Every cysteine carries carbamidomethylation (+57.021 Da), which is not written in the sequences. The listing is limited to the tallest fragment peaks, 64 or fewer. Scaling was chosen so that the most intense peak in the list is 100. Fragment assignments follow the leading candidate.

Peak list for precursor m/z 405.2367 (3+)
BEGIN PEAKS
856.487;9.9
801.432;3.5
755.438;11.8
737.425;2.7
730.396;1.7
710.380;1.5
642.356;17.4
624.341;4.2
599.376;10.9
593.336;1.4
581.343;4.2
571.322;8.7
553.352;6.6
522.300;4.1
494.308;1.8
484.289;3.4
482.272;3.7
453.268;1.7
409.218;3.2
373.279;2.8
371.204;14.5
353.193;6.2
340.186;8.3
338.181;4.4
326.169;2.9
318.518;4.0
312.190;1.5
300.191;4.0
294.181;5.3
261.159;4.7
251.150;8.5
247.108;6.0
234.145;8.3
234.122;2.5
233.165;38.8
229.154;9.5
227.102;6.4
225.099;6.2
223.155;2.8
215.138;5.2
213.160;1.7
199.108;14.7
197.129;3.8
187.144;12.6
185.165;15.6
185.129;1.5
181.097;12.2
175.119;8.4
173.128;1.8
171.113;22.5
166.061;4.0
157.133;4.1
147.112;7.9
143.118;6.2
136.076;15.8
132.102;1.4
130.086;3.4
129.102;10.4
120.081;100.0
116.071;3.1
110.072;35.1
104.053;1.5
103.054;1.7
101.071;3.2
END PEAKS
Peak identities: y1 (147.112), y2 (234.145), y3 (371.204), y4 (484.289), y5 (571.322), y6 (642.356), y7 (755.438), y8 (856.487), y9³⁺ (318.518), b2 (261.159), y1-H2O (129.102), y1-NH3 (130.086), y3-H2O (353.193), y6-H2O (624.341), y7-H2O (737.425), a2 (233.165), int(LA-CO) (157.133), int(PT-CO) (171.113), int(PT-H2O) (181.097), int(LA) (185.129), int(TL-CO) (187.144), int(TL-H2O) (197.129), int(PT) (199.108), int(TL) (215.138), int(LH-CO) (223.155), int(HS) (225.099), int(LH) (251.150), int(LPT-H2O) (294.181), int(LPT) (312.190), int(SLH) (338.181), int(ASLH) (409.218), imm H (110.072), imm F (120.081)
Peptide call: FLPTLASLHSK - 99%
Formula: C57H92N14O15; Protein: dihydroorotase (NCU04323, V5IMU0); Taxon: Neurospora crassa; Stretches of unproven order: F1-L2

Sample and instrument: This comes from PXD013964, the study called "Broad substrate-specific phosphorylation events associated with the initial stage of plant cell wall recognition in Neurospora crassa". Sample source (organism): Neurospora crassa. The study asks how Neurospora crassa changes protein phosphorylation in the first minutes after sensing plant cell wall-related sugars. Sucrose-grown wild-type mycelium was starved briefly, then shifted for 2 min to D-galacturonic acid plus L-rhamnose, D-glucose, D-xylose, cellobiose or glucomannodextrins, or kept for 1 h without carbon, with 4 biological replicates. Global proteome and IMAC-enriched phosphoproteome were measured label-free. Conditions of this sample: strain: FGSC 2489; genotype: wild type; medium: Vogel's salts, pre-grown on 2% sucrose; treatment: glucomannodextrins; dose: 2 mM; time: 2 minute. The proteins underwent trypsin digestion. Tandem mass spectra were obtained on Q Exactive.